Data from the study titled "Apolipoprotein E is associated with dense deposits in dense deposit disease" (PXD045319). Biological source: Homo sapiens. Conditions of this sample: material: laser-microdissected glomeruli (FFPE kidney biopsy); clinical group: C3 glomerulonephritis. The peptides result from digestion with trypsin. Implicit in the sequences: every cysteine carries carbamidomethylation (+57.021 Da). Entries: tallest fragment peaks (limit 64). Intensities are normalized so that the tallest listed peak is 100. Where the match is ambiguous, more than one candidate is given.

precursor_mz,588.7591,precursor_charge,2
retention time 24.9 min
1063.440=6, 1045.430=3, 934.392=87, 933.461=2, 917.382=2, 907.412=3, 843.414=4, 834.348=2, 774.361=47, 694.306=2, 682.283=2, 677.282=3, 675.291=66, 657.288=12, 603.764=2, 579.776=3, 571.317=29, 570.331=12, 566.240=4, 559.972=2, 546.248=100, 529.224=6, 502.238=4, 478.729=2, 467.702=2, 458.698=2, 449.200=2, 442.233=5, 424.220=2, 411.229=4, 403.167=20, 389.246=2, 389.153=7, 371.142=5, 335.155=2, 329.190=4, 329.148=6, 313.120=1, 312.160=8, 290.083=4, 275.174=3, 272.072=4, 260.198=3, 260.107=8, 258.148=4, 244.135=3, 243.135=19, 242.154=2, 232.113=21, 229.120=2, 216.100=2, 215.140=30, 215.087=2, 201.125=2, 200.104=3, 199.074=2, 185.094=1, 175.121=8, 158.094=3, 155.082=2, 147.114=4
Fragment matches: y4 = 546.248, y7 = 934.392, y5 = 675.291, y6 = 774.361, a2 = 215.140, int(CV-28) = 232.113, b3 = 403.167, b2 = 243.135, y5-18 = 657.288, int(CV) = 260.107, y1 = 175.121, int(ECV) = 389.153, y8 = 1063.440, y4-17 = 529.224, y5-18^2 = 329.148, int(ECV-18) = 371.142, b4 = 502.238, int(EC-18) = 272.072, int(EC) = 290.083, y1-17 = 158.094, y8-18 = 1045.430, int(VE-28) = 201.125, y2 = 335.155, y7^2 = 467.702, y7-18^2 = 458.698, int(VE) = 229.120, y3 = 449.200, y7-17 = 917.382
Best hit: LECVEPNCR
How sure: almost certain
Other candidates: none close
PTMs: only the fixed ones | Elemental formula: C46H77N15O17S2 | Error: -2.3 ppm | Bond coverage: 8 of 8